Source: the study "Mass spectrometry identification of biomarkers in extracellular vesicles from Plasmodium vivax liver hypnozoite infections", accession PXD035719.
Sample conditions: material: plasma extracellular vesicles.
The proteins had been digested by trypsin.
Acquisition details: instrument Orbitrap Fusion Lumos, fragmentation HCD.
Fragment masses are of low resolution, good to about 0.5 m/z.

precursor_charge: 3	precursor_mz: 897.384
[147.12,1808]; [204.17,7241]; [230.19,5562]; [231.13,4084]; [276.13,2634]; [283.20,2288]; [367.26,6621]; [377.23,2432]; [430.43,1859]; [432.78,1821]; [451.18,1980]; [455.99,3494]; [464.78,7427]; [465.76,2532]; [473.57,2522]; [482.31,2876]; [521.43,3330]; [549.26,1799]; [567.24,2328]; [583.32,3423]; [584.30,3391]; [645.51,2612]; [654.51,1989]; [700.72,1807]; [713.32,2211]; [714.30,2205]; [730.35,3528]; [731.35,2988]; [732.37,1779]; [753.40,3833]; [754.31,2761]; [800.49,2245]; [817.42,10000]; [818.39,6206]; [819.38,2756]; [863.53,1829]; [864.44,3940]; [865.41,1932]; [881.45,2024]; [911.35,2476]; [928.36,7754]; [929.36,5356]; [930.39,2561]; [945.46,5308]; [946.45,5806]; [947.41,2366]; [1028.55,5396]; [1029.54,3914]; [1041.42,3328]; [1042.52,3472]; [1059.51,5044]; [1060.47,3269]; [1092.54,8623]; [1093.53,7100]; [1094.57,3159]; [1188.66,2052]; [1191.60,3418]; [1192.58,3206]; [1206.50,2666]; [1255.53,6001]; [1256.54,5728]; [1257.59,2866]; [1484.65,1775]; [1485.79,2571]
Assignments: y1 (147.12); y2 (204.17); y3 (367.26); y4 (482.31); y5 (583.32); y6 (730.35); y7 (817.42); y8 (945.46); y9 (1092.54); y10 (1255.53); y12 (1484.65); y20²⁺ (1188.66); b8²⁺ (430.43); b9 (946.45); b10 (1059.51); b11 (1206.50); b12²⁺ (654.51); b5-H2O (451.18); b6-NH3 (567.24); b10-NH3 (1042.52); b12-H2O²⁺ (645.51); b7-H2O or y6-NH3 (713.32); b9-H2O or b16-H2O²⁺ (928.36); y7 isotope (818.39); b9 isotope (947.41); b10 isotope (1060.47); y9 isotope (1093.53); y10 isotope (1256.54)
Potential peptides:
1. QADGPDM[+15.9949]QSLFTQYFQSM[+15.9949]TDYGK 0.99
Mods: oxidation on M7 and oxidation on M18; Elemental formula: C116H168N28O42S2; Theoretical neutral mass: 2689.1312 Da; Share of listed intensity explained: 52%; Bond coverage: 16 of 22; Order taken from the database: Q1-D3, G4-Q8